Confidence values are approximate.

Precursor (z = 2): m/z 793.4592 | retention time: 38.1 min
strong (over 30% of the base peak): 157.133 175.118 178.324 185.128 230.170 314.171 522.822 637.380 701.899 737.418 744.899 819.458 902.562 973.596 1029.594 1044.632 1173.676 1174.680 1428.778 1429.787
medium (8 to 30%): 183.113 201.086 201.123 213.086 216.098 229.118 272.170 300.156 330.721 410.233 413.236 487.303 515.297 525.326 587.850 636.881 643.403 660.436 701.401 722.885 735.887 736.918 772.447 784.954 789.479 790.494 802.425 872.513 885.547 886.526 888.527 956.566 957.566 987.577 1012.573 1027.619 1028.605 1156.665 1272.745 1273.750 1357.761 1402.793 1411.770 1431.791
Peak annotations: 175.118 is y1; 660.436 is y3; 789.479 is y4; 902.562 is y5; 973.596 is y6; 487.303 is y6^2; 1044.632 is y7; 522.822 is y7^2; 1173.676 is y8; 1272.745 is y9; 636.881 is y9^2; 701.401 is y10^2; 736.918 is y11^2; 185.128 is b2; 314.171 is b3; 413.236 is b4; 643.403 is y3-NH3; 772.447 is y4-NH3; 956.566 is y6-NH3; 1027.619 is y7-NH3; 1156.665 is y8-NH3; 157.133 is a2; 784.954 is precursor-NH3^2; 201.086 is internal AE; 201.123 is internal EV-CO; 229.118 is internal EV; 300.156 is internal AEV; 230.170 is intact tag; 637.380 is y9^2+i; 957.566 is y6-NH3+i
Candidate peptides:
- LAEVEAALEK[TMT6plex]QR (confident)
Modified residues: a TMT 6/10/11-plex tag on K10
Chemical formula: C66[13C]4H121N18[15N]O22
Calculated mass: 1584.9038 Da
Share of listed intensity explained: 49%
Backbone bonds with an ion: 10 of 11
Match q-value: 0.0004
From protein: Plectin (PLEC, Q15149)
Protein positions: 1499-1510
Observed mass: 1584.904 Da

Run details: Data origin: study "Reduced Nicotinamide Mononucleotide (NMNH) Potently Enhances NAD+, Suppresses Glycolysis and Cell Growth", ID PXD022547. organism=Homo sapiens. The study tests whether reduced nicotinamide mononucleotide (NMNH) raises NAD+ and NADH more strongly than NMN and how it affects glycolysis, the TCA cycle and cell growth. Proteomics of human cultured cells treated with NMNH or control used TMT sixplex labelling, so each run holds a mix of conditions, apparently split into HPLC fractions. Proteins extracted in 8 M urea, reduced, alkylated, trypsin digested 14 h, TMT sixplex labelled, pooled, desalted, HPLC fractionated; nano-LC-MS/MS on Orbitrap Fusion Lumos in data-dependent acquisition. The sample: material: cultured cells. Enzymatic digestion was performed using trypsin. Instrument: Orbitrap Fusion Lumos; fragmentation: HCD.